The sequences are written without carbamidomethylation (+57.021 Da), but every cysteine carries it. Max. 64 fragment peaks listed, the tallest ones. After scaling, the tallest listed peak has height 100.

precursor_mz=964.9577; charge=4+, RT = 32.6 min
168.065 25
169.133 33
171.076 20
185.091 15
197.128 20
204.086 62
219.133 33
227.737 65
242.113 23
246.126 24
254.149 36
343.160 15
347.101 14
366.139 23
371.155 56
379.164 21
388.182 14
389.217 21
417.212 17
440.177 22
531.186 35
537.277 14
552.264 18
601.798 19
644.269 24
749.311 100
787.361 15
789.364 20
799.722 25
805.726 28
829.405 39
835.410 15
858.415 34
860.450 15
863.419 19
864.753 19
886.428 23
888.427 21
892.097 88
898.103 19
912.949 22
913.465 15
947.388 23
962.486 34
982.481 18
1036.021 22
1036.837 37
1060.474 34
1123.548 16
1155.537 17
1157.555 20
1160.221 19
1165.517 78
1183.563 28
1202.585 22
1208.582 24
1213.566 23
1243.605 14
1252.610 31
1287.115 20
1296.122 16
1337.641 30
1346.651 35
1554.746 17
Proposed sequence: IASQHHDVTNVSTPTHVVFSSSTASTPVGYPSGECIS (probable)
Monoisotopic mass: 3855.8010 Da
Mass error: +0.2 ppm
Bond coverage: 16 of 36
Cleavage: one end was not made by the enzyme
Order taken from the database: I1-H5, H6-D7, T9-N10, S12-H16, S20-A24, P27-G29, P31-E34, I36-S37
Fragment matches:
m/z 219.133: y2+
m/z 379.164: y3+
m/z 749.311: y7+
m/z 1165.517: y11+
m/z 537.277: b5+
m/z 789.364: b7+
m/z 888.427: b8+
m/z 552.264: b10++
m/z 1202.585: b11+
m/z 601.798: b11++
m/z 863.419: b16++
m/z 912.949: b17++
m/z 962.486: b18++
m/z 1036.021: b19++
m/z 1252.610: b24++
m/z 835.410: b24+++
m/z 1296.122: b25++
m/z 1346.651: b26++
m/z 898.103: b26+++
m/z 982.481: b29+++
m/z 1554.746: b30++
m/z 1036.837: b30+++
m/z 1160.221: b34+++
m/z 1213.566: b35+++
m/z 254.149: b3-H2O+
m/z 1157.555: b22-H2O++
m/z 1208.582: b23-NH3++
m/z 1243.605: b24-H2O++
m/z 1287.115: b25-H2O++
m/z 1337.641: b26-H2O++
m/z 169.133: internal PV-CO
m/z 185.091: internal PS
m/z 197.128: internal PV
m/z 242.113: internal PSG
m/z 347.101: internal GEC
m/z 371.155: internal PSGE
m/z 417.212: internal PVGY
m/z 531.186: internal PSGEC
m/z 644.269: internal PSGECI

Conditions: Proteins were cut into peptides with trypsin. Fragmentation method: HCD.